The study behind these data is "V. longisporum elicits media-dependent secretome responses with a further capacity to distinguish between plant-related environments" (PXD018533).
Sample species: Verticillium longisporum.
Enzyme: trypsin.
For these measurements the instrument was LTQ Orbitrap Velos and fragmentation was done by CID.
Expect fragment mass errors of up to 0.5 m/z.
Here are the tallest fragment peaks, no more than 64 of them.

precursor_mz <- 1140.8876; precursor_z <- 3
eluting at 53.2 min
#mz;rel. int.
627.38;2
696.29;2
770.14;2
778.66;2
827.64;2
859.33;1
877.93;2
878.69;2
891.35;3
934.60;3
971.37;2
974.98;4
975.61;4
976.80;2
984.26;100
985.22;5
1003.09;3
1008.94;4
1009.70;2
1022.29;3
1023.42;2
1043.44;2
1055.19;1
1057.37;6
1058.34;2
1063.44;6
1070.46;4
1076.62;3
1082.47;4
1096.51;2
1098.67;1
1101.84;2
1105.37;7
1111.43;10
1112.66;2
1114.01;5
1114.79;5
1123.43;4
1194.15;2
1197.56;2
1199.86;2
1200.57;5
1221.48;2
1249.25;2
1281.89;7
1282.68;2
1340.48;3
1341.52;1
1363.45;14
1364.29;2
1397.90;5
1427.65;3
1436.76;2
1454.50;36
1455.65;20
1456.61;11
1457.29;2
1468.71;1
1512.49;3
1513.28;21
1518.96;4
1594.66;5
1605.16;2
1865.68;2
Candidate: VITAGGKPEAC[Propionamide]VDDKPQSVPYATYYWLYGSA
Chance of being right: 70%
Close rivals: none found
Neutral mass: 3419.641 Da
Matched peaks: b18^2+ (934.60) | b19^2+ (984.26) | y8 (1022.29) | y8 iso1 (1023.42) | b30^3+ (1111.43) | b21^2+ (1114.01) | y9 (1123.43) | b12 (1197.56) | b24^2+ (1281.89) | b25^2+ (1363.45) | y24^2+ (1397.90) | b14 (1427.65) | y12 (1454.50) | y12 iso1 (1455.65) | y27^2+ (1518.96)